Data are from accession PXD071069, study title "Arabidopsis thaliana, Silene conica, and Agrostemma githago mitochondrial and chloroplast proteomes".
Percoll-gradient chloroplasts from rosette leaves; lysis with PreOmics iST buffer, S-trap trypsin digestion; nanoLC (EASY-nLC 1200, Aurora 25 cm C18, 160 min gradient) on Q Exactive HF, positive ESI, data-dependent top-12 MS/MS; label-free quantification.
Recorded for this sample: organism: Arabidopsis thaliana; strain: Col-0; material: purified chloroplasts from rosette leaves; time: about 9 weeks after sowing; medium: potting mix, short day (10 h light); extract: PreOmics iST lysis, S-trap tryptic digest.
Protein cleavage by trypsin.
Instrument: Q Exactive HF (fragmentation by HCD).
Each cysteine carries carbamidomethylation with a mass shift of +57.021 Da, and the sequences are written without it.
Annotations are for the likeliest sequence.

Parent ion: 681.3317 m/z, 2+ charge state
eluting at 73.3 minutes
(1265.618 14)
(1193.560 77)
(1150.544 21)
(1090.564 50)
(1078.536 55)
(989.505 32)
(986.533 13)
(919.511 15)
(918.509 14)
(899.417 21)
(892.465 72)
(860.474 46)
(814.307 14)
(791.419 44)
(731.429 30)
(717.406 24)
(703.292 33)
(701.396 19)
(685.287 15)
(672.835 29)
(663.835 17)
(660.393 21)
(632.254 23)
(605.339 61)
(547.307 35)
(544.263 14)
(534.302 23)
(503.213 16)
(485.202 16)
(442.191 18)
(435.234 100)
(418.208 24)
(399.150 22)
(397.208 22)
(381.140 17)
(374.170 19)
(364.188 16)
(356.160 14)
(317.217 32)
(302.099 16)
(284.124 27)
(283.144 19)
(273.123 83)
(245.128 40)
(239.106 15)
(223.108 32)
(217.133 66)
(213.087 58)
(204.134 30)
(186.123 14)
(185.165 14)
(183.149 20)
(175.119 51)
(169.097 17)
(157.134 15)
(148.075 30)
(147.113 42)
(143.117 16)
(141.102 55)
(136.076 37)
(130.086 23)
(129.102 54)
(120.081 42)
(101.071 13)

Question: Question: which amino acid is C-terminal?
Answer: R (arginine).

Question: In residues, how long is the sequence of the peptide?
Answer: 12 amino acid residues.

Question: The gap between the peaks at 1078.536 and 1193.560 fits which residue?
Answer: Observed 115.024, residue mass 115.027, matched to aspartate (D).

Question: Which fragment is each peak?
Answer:
- 175.119: y1
- 435.234: y3
- 534.302: y4
- 605.339: y5
- 791.419: y6
- 892.465: y7
- 1078.536: y9
- 1193.560: y10
- 169.097: b2
- 284.124: b3
- 418.208: y3-NH3
- 141.102: a2
- 302.099: int(DGE)
- 399.150: int(PDGE)
- 136.076: imm(Y)

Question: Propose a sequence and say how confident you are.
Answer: APDGETWAVPYR - fairly confident

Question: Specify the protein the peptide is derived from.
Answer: Uncharacterized protein T8E3.6 (T8E3.6, Q9C868, Arabidopsis thaliana), residues 231 to 242 (not unique: other genes encoding it, 4).

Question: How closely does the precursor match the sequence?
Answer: The mass error is +5.6 ppm, as the calculated m/z is 681.3279.

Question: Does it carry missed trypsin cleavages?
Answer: No.

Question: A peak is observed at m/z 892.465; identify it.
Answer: For m/z 892.465, the assignment is y7: the last 7 residues (TWAVPYR), charge 1+.